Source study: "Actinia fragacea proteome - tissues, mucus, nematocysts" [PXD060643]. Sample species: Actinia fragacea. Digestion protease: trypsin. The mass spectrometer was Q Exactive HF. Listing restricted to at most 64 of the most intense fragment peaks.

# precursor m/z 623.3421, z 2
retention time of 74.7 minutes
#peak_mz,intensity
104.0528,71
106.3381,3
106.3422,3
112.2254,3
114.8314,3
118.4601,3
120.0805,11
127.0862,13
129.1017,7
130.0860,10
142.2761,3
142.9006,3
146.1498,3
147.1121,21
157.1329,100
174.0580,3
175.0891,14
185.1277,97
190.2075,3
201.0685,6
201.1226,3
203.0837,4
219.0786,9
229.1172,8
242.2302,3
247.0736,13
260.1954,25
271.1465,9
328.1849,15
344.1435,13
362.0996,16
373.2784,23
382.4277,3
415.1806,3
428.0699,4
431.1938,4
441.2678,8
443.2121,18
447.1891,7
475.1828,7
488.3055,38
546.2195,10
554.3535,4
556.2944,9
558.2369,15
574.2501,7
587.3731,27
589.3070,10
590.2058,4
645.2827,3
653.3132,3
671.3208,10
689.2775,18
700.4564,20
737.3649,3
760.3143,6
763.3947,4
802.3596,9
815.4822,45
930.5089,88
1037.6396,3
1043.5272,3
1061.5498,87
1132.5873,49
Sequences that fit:
1. LAMDDLVDILK (very strong)
Elemental formula: C55H96N12O18S
Monoisotopic mass: 1244.6686 Da
Order not fixed by the main ion series: none
Assigned peaks: 104.0528 is Imm-M, 129.1017 is y1-H2O, 130.0860 is y1-NH3, 147.1121 is y1, 157.1329 is a2, 175.0891 is int. AM-CO, 185.1277 is b2, 201.1226 is int. DL-CO, 203.0837 is int. AM, 219.0786 is int. MD-CO, 229.1172 is int. DL, 247.0736 is int. MD, 260.1954 is y2, 328.1849 is int. DLV, 344.1435 is int. DDL, 362.0996 is int. MDD, 373.2784 is y3, 431.1938 is b4, 441.2678 is int. LVDI, 443.2121 is int. DDLV, 475.1828 is int. MDDL, 488.3055 is y4, 546.2195 is b5, 587.3731 is y5, 700.4564 is y6, 815.4822 is y7, 930.5089 is y8, 1061.5498 is y9, 1132.5873 is y10